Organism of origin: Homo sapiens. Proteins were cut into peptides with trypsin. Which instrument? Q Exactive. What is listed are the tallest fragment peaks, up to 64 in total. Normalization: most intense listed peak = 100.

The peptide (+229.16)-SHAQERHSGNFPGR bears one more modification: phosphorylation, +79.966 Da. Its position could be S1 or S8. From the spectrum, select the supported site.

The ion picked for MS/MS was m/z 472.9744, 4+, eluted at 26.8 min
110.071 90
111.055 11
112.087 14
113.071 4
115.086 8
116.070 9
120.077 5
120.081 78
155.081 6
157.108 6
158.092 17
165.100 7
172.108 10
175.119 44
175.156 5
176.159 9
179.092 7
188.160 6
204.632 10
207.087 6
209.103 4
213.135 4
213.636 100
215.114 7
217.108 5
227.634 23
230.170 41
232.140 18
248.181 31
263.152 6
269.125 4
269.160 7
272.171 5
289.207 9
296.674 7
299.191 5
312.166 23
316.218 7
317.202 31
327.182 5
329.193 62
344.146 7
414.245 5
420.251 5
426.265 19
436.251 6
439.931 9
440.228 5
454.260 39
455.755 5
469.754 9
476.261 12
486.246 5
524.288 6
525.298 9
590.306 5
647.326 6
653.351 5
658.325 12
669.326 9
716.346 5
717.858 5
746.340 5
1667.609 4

The modification lies on S8, hence (+229.16)-SHAQERHS(+79.97)GNFPGR. The site that agrees with b2²⁺ at 227.634, b1 at 317.202 and b2 at 454.260 is S8 and not S1.

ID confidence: confident, 99%
Peak identities:
110.07 immonium H
120.08 immonium F
329.19 y3
175.12 y1
230.17 intact tag
454.26 b2
317.20 b1
312.17 y3-NH3
227.63 b2²⁺
426.27 a2
232.14 y2
158.09 y1-NH3
112.09 immonium R-NH3
658.33 b10-H3PO4²⁺
476.26 y4
289.21 a1
525.30 b3
469.75 b6²⁺
669.33 y12-H3PO4²⁺
215.11 y2-NH3
165.10 y3²⁺
155.08 internal-PG
436.25 b2-H2O
647.33 y6
263.15 b3²⁺
157.11 y1-H2O
716.35 y7-H3PO4
653.35 b4
327.18 b4²⁺
590.31 y5
209.10 internal-HA